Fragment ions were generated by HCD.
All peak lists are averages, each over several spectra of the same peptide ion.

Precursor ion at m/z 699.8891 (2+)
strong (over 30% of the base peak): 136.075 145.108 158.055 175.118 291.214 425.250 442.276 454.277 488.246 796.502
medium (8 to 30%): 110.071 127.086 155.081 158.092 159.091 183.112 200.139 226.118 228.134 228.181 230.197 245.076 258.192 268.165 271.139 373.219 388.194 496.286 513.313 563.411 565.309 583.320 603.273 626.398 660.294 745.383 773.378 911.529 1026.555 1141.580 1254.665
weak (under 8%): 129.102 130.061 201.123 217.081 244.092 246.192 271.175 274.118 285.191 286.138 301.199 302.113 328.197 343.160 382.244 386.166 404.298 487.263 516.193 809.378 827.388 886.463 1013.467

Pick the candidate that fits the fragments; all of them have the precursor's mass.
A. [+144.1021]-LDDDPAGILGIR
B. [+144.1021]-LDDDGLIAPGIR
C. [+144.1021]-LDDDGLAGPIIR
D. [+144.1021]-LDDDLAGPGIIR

B, that is, [+144.1021]-LDDDGLIAPGIR. Matched b and y ions stand at 9 for A, 15 for B, 12 for C and 9 for D.

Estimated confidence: 99%
Fragment ions:
145.108 whole tag
796.502 y8
425.250 y4-NH3
175.118 y1
442.276 y4
488.246 b3
226.118 int. APG
660.294 b5
773.378 b6
603.273 b4
513.313 y5
911.529 y9
373.219 b2
258.192 b1
230.197 a1
1141.580 y11
626.398 y6
1026.555 y10
745.383 a6
155.081 int. PG
496.286 y5-NH3
268.165 int. PGI
127.086 int. PG-CO
158.092 y1-NH3
886.463 b7
328.197 y3-NH3
271.175 y2-NH3
286.138 int. DGL